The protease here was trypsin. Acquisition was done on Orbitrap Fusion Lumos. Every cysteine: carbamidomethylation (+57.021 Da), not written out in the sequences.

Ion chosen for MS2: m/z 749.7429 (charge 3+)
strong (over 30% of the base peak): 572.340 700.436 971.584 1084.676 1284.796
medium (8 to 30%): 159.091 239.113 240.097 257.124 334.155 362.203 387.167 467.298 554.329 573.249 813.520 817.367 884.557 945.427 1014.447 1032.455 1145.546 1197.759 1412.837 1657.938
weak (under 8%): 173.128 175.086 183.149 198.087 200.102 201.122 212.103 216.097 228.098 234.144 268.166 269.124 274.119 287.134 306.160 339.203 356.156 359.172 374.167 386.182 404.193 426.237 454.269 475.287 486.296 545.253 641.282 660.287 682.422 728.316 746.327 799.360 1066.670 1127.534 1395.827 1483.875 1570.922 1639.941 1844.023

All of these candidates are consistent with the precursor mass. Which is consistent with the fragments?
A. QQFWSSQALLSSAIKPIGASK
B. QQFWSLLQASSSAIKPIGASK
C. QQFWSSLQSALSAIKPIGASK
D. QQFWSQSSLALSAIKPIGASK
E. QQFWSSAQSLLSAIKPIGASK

QQFWSSAQSLLSAIKPIGASK (E). Matched b and y fragment ions: 16 for A, 14 for B, 16 for C, 15 for D and 19 for E.

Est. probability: 99%
Matched peaks: 159.091 Imm-W, 173.128 internal SL-CO, 198.087 internal QS-H2O, 200.102 internal AQ, 201.122 internal SL, 216.097 internal QS, 234.144 y_2, 239.113 b_2-H2O, 240.097 b_2-NH3, 257.124 b_2, 268.166 internal PIG, 269.124 internal SAQ-H2O, 274.119 internal WS, 287.134 internal SAQ, 306.160 internal FW-CO, 334.155 internal FW, 339.203 internal PIGA, 362.203 y_4, 374.167 internal SSAQ, 386.182 b_3-H2O, 387.167 b_3-NH3, 404.193 b_3, 426.237 internal PIGAS, 475.287 y_5, 486.296 y_10++, 554.329 y_6-H2O, 572.340 y_6, 573.249 b_4-NH3, 660.287 b_5-NH3, 682.422 y_7-H2O, 700.436 y_7, 746.327 b_6-H2O, 813.520 y_8, 817.367 b_7-H2O, 884.557 y_9, 945.427 b_8-H2O, 971.584 y_10, 1032.455 b_9-H2O, 1066.670 y_11-H2O, 1084.676 y_11, 1145.546 b_10-H2O, 1197.759 y_12, 1284.796 y_13, 1395.827 y_14-NH3, 1412.837 y_14, 1483.875 y_15, 1570.922 y_16, 1639.941 y_17-H2O, 1657.938 y_17, 1844.023 y_18